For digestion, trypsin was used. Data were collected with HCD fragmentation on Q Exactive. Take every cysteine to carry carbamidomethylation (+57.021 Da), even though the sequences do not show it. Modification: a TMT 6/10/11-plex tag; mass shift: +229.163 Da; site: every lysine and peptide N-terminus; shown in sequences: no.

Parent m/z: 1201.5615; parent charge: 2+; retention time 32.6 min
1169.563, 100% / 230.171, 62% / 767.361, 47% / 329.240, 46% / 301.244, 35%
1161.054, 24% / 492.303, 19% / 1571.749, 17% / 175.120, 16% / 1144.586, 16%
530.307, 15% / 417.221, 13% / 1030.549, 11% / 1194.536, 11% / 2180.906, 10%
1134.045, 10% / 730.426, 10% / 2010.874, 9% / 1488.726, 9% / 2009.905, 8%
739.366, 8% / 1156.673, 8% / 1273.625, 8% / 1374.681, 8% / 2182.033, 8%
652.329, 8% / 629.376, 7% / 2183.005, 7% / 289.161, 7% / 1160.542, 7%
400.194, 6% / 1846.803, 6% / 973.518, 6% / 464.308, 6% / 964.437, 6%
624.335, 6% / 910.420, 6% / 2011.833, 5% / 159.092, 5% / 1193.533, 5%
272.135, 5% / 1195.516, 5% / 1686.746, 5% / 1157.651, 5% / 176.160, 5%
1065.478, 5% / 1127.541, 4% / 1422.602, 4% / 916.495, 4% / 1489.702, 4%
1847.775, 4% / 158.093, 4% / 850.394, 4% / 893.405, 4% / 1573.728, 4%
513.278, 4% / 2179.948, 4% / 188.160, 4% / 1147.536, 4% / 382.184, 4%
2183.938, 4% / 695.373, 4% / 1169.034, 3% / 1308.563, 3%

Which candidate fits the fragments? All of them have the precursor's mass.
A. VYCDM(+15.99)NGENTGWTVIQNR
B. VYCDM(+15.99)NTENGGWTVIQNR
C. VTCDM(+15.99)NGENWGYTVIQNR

Choice B (VYCDM(+15.99)NTENGGWTVIQNR). b and y ion matches: 14 for A, 17 for B and 7 for C.

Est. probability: 0.99
What each peak is: 158.093 is y1-NH3; 159.092 is W immonium; 175.120 is y1; 230.171 is intact tag; 272.135 is y2-NH3; 289.161 is y2; 301.244 is a1; 329.240 is b1; 400.194 is y3-NH3; 417.221 is y3; 464.308 is a2; 492.303 is b2; 513.278 is y4-NH3; 530.307 is y4; 624.335 is a3; 629.376 is y5; 652.329 is b3; 730.426 is y6; 739.366 is a4; 767.361 is b4; 850.394 is b5-CH4SO; 916.495 is y7; 964.437 is b6-CH4SO; 973.518 is y8; 1030.549 is y9; 1144.586 is y10; 1169.563 is parent-CH4SO^2; 1194.536 is b8-CH4SO; 1273.625 is y11; 1374.681 is y12; 1488.726 is y13